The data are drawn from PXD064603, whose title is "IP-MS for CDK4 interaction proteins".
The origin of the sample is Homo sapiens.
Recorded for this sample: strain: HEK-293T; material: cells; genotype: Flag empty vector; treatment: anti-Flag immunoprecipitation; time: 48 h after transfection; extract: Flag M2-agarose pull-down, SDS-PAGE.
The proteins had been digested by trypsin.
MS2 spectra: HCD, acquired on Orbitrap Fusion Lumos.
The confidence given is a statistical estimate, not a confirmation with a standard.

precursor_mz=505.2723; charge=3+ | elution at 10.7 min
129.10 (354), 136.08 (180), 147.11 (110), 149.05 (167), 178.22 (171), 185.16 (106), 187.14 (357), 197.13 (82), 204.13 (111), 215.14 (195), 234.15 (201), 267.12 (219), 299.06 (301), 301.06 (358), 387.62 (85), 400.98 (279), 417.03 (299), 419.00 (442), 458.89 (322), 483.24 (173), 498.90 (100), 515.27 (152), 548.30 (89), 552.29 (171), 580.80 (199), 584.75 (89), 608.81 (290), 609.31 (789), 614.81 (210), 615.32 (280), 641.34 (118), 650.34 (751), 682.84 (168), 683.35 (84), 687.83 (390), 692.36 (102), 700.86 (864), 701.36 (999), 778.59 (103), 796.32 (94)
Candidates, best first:
* ITAAQH[Carbamidomethyl]SVTGSAVSK (65%)
Observed mass: 1512.795 Da
Ion assignments: 701.36 (y14 2+ iso1); 700.86 (y14 2+); 650.34 (y13 2+); 187.14 (a2); 129.10 (y1-H2O); 234.15 (y2); 215.14 (b2); 515.27 (y10 2+); 641.34 (y13-H2O 2+); 147.11 (y1); 548.30 (y6); 197.13 (b2-H2O)